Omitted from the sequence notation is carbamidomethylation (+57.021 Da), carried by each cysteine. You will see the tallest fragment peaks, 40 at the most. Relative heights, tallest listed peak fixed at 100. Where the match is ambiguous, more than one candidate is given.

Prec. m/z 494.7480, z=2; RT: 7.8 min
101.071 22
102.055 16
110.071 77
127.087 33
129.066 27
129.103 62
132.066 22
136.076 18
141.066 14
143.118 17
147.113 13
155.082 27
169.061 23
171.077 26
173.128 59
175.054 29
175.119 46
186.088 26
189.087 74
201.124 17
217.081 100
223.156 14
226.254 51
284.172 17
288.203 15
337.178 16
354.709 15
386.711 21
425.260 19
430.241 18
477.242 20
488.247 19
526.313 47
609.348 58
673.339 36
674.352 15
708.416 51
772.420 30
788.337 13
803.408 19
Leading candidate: SQ(deam)VM(ox)THLR - 0.99
PTMs: deamidation on Q2 and oxidation on M4 | Monoisotopic mass: 987.4808 Da | Mass error: +0.7 ppm | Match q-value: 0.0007 | From protein: Amyloid-beta precursor protein (APP, P05067) | Protein's organism: Homo sapiens | Measured neutral mass: 987.481 Da
Identified fragments:
m/z 217.081: b2
m/z 110.071: H immonium
m/z 189.087: a2
m/z 609.348: y5-CH4SO
m/z 708.416: y6-CH4SO
m/z 526.313: y4
m/z 175.119: y1
m/z 673.339: y5
m/z 772.420: y6
m/z 386.711: y6++
m/z 425.260: y3
m/z 337.178: y5++
m/z 354.709: y6-CH4SO++
m/z 288.203: y2

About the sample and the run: The biological source of the sample is Homo sapiens. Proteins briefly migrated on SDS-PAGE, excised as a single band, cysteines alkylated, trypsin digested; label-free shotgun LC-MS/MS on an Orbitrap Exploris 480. Peptides were produced with trypsin as the protease. MS instrument: Orbitrap Exploris 480.